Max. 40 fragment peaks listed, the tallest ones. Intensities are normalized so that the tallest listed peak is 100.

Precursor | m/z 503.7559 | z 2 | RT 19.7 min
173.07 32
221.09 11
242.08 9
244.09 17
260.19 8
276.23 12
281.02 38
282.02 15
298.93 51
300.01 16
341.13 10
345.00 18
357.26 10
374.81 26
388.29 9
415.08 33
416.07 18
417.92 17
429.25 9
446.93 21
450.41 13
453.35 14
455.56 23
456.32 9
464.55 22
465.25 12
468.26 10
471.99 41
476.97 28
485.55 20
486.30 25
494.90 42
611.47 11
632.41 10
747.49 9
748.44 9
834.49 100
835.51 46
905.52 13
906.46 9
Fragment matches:
834.49 → y_7
835.51 → y_7 iso1
494.90 → prec-H2O^2
173.07 → b_2
417.92 → y_7^2
453.35 → y_8^2
905.52 → y_8
632.41 → y_5
357.26 → b_4-H2O
388.29 → y_3
242.08 → b_3-H2O
906.46 → y_8 iso1
747.49 → y_6
260.19 → b_3
Hits:
#1 TASDDEIKK, 99%
Theoretical neutral mass: 1005.4979 Da
Precursor mass error: -0.6 ppm
Explained intensity: 39%
Bond coverage: 5 of 8
Order not shown by the fragments: D5-E6, I7-K9

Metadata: Recorded for this sample: organism: enrichment culture (Acetobacterium wieringae and Comamonas sp.); material: cells; medium: H2/bicarbonate minimal medium; treatment: no isoprene; time: 10 days. Cleaved with trypsin. Setup: Orbitrap Fusion Lumos, HCD. Fragments were measured at unit resolution, so match them within 0.5 m/z.